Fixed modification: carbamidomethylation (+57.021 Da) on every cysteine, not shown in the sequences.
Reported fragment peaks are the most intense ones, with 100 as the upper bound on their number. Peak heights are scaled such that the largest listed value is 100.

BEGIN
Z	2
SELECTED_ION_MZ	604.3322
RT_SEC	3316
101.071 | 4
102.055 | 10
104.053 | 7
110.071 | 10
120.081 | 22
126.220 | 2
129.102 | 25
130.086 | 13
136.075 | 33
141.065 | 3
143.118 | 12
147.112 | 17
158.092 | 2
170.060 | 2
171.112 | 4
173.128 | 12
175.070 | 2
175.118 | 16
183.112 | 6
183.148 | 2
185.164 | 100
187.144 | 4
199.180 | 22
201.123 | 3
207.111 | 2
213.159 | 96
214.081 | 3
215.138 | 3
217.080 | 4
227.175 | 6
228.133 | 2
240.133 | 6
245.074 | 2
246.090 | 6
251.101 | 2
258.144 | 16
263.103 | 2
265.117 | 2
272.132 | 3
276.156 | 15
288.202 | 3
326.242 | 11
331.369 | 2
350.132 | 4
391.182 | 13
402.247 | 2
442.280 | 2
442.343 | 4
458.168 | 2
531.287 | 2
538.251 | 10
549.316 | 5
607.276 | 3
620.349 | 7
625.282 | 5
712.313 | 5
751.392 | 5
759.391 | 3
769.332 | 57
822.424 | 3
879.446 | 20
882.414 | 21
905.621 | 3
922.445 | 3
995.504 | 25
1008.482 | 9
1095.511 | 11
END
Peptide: IVLIGSSFDEK
Match confidence: confident, 99%
Chemical formula: C55H90N12O18
Theoretical neutral mass: 1206.6496 Da
Error: +0.2 ppm
Bonds covered: 9 of 10
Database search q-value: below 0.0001
From protein: AAA-ATPase-like domain-containing protein (HMPREF9195_00672, A0AA87NT32)
Position in protein: 515-525
Measured neutral mass: 1206.650 Da
Residues the ladder does not order: I1-V2
Peak identities:
- imm(E), 102.055
- imm(F), 120.081
- y1-H2O, 129.102
- y1-NH3, 130.086
- internal IG-CO, 143.118
- y1, 147.112
- internal IG, 171.112
- internal SS, 175.070
- a2, 185.164
- internal LI-CO, 199.180
- b2, 213.159
- internal DE-CO, 217.080
- internal LI, 227.175
- internal DE, 245.074
- y2-H2O, 258.144
- internal FD, 263.103
- y2, 276.156
- b3, 326.242
- internal SFD, 350.132
- y3, 391.182
- y4, 538.251
- y5-H2O, 607.276
- y5, 625.282
- y6, 712.313
- y7, 769.332
- y8, 882.414
- y9, 995.504

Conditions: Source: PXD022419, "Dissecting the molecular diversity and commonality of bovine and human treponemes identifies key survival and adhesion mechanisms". Recorded for this sample: material: cell pellet. Enzymatic digestion was performed using trypsin. Instrument: Q Exactive.